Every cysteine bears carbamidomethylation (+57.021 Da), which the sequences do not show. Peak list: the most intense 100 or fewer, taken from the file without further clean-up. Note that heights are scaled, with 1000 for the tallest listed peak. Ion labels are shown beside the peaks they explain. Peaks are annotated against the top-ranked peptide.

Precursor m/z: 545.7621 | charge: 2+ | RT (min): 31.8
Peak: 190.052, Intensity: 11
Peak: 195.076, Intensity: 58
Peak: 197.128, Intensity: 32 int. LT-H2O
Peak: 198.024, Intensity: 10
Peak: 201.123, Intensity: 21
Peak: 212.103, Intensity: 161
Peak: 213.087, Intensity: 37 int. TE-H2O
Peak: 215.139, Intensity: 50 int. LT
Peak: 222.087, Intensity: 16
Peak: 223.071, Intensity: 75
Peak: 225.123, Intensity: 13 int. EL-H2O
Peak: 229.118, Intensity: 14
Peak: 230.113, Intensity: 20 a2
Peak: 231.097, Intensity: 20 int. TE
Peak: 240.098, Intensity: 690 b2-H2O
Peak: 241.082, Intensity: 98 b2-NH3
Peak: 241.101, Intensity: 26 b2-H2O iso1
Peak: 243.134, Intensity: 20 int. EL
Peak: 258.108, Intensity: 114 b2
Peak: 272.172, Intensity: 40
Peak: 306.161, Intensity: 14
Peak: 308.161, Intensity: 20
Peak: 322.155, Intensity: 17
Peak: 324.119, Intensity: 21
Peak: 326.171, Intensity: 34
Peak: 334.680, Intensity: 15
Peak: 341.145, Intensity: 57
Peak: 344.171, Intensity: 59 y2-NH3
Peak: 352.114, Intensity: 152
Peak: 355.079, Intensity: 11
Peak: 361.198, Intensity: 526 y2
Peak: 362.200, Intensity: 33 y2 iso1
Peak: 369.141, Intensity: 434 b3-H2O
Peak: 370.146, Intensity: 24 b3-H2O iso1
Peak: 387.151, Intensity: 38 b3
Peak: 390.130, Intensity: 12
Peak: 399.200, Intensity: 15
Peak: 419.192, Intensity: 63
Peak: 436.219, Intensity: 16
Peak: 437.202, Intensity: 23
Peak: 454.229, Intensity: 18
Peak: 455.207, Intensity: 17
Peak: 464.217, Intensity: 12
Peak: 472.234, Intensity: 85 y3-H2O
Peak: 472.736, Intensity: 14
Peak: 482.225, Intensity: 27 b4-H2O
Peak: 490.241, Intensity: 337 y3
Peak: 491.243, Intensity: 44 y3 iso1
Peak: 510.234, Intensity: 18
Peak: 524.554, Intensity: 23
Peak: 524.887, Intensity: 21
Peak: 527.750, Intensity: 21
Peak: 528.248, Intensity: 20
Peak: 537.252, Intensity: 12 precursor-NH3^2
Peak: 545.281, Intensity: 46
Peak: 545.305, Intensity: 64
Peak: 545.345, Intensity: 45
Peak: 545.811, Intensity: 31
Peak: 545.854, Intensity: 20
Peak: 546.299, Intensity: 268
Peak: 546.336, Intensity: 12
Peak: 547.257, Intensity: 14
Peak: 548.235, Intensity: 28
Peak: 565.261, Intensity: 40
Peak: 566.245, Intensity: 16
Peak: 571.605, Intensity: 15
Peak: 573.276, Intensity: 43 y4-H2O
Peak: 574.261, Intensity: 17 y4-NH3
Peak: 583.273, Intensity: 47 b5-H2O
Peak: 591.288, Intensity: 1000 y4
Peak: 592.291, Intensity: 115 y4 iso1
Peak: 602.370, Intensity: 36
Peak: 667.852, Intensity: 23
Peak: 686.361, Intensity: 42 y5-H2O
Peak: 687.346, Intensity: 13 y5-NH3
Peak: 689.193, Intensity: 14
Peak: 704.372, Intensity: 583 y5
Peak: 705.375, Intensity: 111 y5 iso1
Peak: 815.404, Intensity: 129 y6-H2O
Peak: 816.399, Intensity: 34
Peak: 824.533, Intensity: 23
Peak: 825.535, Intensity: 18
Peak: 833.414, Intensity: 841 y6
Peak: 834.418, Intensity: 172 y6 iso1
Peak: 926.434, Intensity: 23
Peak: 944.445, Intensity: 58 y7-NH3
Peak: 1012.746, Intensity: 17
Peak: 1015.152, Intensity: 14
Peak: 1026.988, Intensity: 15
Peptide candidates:
- EQELTEWR [secure]
Modifications: none
Formula: C47H71N13O17
Mass error: +0.5 ppm
Share of listed intensity explained: 76%
Bond coverage: 5 of 7
From protein: V-type proton ATPase subunit a (CTHT_0006730, G0RYH7)

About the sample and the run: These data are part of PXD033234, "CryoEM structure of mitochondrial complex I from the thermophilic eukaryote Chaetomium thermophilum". Taxonomy: Thermochaetoides thermophila. Conditions of this sample: material: purified mitochondrial complex I. Peptides were generated by digestion with trypsin. Measured on Orbitrap Fusion Lumos (HCD).